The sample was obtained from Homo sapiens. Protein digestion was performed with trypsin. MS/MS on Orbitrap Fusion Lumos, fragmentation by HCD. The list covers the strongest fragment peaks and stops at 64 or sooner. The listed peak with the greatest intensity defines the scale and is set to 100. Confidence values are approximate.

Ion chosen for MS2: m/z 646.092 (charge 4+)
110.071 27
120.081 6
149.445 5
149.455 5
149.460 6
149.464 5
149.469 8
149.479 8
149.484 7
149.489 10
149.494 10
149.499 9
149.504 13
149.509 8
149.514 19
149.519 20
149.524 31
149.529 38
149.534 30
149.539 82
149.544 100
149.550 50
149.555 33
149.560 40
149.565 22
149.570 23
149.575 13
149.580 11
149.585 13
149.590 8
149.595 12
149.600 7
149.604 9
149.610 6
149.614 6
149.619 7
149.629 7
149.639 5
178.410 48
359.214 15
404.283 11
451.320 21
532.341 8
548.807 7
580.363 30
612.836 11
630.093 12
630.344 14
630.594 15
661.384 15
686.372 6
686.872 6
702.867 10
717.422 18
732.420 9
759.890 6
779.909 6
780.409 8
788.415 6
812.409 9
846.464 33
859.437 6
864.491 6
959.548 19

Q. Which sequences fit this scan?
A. (+304.21)-VQEANIHQFM(+15.99)AQFHEK(+304.21) 99%

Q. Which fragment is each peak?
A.
451.320 y1
580.363 y2
717.422 y3
359.214 y3++
864.491 y4
404.283 b1
532.341 b2
661.384 b3
732.420 b4
846.464 b5
959.548 b6
548.807 b7++
612.836 b8++
686.372 b9++
759.890 b10++
859.437 b12++
630.093 p-CH4SO++++
110.071 Imm-H
120.081 Imm-F
630.344 p-CH4SO++++ M+1
630.594 p-CH4SO++++ M+2
686.872 b9++ M+1

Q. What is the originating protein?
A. Ubiquitin conjugation factor E4 A (UBE4A, Q14139), residues 365 to 380.

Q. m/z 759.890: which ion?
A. m/z 759.890 corresponds to b10++, i.e. the first 10 residues (VQEANIHQFM), charge 2+.